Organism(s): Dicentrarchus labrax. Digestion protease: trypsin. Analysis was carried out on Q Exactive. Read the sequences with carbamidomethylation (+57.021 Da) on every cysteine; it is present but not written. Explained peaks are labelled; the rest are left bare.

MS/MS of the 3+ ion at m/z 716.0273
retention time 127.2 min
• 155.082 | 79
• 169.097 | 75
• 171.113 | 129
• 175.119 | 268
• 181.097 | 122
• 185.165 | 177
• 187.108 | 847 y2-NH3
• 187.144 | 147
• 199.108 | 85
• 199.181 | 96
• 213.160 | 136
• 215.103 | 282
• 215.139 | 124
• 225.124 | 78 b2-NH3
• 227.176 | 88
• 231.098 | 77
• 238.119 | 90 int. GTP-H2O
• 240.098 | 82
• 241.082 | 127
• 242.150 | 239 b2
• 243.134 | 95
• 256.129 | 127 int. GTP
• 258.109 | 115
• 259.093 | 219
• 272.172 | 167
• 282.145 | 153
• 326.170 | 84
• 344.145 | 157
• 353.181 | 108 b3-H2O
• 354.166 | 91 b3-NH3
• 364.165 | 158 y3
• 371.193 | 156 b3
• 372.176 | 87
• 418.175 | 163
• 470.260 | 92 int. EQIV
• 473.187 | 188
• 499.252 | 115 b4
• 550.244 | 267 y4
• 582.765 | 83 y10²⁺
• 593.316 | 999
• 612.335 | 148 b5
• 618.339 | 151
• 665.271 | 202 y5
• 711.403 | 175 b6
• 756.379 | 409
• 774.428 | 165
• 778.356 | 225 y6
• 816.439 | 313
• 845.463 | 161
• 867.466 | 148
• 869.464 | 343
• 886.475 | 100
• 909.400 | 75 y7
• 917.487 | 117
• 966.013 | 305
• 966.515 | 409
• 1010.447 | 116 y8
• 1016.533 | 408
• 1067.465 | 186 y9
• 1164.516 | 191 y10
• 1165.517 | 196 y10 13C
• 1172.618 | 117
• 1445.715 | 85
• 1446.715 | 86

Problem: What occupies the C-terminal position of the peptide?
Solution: Lysine, i.e. K.

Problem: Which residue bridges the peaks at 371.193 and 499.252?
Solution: Between the peaks lies a gap of 128.059, matching glutamine (Q), for which the residue mass is 128.059.

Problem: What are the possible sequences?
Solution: LQEQIVIGTPGTMLDWCGK, firm, 99%

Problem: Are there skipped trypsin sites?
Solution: The peptide contains none.

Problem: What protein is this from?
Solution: RNA helicase (DDX19B, E6ZFF1), residues 218 to 236.